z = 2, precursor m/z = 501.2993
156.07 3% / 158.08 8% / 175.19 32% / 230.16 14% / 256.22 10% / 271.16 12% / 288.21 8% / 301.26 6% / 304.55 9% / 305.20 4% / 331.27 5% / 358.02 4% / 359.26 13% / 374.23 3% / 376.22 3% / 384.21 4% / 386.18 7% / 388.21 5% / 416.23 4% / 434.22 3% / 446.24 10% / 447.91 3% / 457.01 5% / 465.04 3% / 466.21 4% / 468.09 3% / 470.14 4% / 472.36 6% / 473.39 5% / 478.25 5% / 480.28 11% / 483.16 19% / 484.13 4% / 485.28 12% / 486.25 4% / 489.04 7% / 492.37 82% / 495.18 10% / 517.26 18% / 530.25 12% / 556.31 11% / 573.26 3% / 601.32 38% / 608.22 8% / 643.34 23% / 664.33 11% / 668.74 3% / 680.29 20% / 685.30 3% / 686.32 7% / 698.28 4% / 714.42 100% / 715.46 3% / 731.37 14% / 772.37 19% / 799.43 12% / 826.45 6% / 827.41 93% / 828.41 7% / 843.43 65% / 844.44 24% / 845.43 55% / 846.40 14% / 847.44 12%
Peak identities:
- 175.19: y1 +R
- 288.21: y2 +I
- 472.36: y4 +IA
- 416.23: b2 +[+229.1629]-EG
- 530.25: b3 +N
- 714.42: b5 +IA
- 827.41: b6 +I
- 158.08: y1-17
- 271.16: y2-17
- 331.27: a1
- 388.21: a2
- 359.26: y3 or b1
- 643.34: y6 or b4
- 492.37: parent-18(2+)
- 715.46: b5 isotope
- 828.41: b6 isotope
Peptide candidates:
* [+229.1629]-EGNIAIR [favoured, 80%]
Observed mass: 1000.584 Da

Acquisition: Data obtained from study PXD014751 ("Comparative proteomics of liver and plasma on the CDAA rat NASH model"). This sample is of Rattus norvegicus origin. Conditions of this sample: strain: Han Wistar (RjHan:WI); time: 12 weeks on diet; diet: CDAA and CSAA animals mixed in one TMT plex. Proteolysis was carried out with trypsin. Recorded with CID fragmentation (instrument: Orbitrap Fusion Lumos). Fragment masses are of low resolution, good to about 0.5 m/z.